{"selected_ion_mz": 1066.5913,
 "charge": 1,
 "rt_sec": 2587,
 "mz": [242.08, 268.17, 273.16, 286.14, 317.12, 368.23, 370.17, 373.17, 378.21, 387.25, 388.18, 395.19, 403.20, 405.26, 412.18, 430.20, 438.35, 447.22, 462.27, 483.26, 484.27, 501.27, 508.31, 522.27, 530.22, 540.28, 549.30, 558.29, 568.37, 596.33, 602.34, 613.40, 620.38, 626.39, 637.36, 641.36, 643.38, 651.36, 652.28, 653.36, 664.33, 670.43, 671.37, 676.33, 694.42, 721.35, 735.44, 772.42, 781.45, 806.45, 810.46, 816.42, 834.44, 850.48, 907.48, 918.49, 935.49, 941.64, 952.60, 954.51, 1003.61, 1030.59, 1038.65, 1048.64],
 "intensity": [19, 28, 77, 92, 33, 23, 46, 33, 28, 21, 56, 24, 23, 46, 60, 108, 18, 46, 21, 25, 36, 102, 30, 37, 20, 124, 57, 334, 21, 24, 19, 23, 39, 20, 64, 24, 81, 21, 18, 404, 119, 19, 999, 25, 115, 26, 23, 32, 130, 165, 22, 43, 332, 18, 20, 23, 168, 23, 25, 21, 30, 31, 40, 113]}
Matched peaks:
mz,ion
671.37,b7
653.36,b7-H2O
558.29,b6
834.44,b8
935.49,b9
806.45,a8
781.45,y7
540.28,b6-H2O
694.42,y6
430.20,b5
286.14,b3
643.38,a7
273.16,int(SGK)
412.18,b5-H2O
388.18,int(DSGK)
405.26,int(KLY)
373.17,b4
378.21,y3-H2O
462.27,int(GKLY)
907.48,a9
Peptide matches:
1) GLDSGKLYTL | 0.99
Mods: none
Calculated monoisotopic mass: 1065.5706 Da
Precursor mass error: +12.6 ppm
Intensity explained: 69%
Backbone bonds with an ion: 7 of 9
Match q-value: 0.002
Species: Homo sapiens
Stretches of unproven order: G1-D3

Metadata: The origin of the sample is Homo sapiens. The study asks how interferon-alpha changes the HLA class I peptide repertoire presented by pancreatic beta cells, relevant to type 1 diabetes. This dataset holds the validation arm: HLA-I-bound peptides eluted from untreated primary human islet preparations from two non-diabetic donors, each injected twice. Islets lysed by bead beating in IGEPAL buffer; HLA-I complexes immunoprecipitated with W6/32 beads, peptides acid-eluted, 5 kDa filtered, C18 cleaned; nanoElute Aurora C18 60 min gradient on timsTOF SCP, DDA-PASEF. Sample details: material: pancreatic islets; clinical group: non-diabetic donor; treatment: none (untreated); extract: HLA class I-bound peptides (W6/32 immunoprecipitation). The experiment did not involve protease digestion of the sample. Which instrument? timsTOF SCP.